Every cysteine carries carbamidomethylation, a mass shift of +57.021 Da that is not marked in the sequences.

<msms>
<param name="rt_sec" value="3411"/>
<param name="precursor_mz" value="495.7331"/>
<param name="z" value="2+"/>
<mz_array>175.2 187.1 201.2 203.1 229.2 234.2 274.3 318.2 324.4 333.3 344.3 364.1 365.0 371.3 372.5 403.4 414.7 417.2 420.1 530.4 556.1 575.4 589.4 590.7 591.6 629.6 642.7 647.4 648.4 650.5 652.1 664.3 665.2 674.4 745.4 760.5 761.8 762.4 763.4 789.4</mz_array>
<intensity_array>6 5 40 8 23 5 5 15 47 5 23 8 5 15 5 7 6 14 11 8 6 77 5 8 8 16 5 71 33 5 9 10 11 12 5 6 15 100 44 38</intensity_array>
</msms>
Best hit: DIDPM[Oxidation]EVR
How sure: 0.98
Elemental formula: C40H67N11O16S; Precursor mass error: +2.9 ppm; Backbone bonds with an ion: 5 of 7; Protein: Phosphate import ATP-binding protein PstB (pstB, Q6MMH0); Residues: 81-88; Species: Bdellovibrio bacteriovorus; Residues whose order the peaks leave open: D1-I2, P4-M5
Fragment matches: y1 at 175.2, a2 at 201.2, b2 at 229.2, y2 at 274.3, y5++ at 324.4, b3 at 344.3, y3 at 403.4, y5 at 647.4, y5 isotope at 648.4, y6-NH3 at 745.4, y6 at 762.4, y6 isotope at 763.4

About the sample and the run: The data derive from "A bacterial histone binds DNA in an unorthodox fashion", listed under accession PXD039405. Recorded for this sample: organism: Bdellovibrio bacteriovorus; material: cells; extract: sucrose gradient top fraction (soluble cytosolic proteins); method: LTQ Orbitrap Velos, CID, 120 min stepped gradient. Cleavage enzyme: trypsin. These are CID spectra. The fragment scans are low resolution (about ±0.5 m/z).